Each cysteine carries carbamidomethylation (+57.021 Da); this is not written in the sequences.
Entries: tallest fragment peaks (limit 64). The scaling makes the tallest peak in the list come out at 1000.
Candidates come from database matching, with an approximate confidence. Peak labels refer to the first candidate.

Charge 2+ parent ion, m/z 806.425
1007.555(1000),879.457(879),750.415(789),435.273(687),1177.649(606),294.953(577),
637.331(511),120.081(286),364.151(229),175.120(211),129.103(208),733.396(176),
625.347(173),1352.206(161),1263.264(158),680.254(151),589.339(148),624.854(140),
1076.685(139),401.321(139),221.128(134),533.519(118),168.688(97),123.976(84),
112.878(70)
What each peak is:
175.120: y1
435.273: y3
637.331: y5
750.415: y6
879.457: y7
1007.555: y8
1177.649: y10
589.339: y10²⁺
624.854: y11²⁺
364.151: b3
733.396: b7
221.128: a2
120.081: Imm-F
Match: FTDAGLKELSDFLR
Match confidence: very high, 99%
Formula: C73H114N18O23
Intensity explained: 74%
Cleavages seen: 8 of 13
Organism: Homo sapiens
Residues the ladder does not order: F1-D3, G5-L6, S10-D11, F12-L13

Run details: Biological source: Homo sapiens. Tandem mass spectra were obtained by HCD.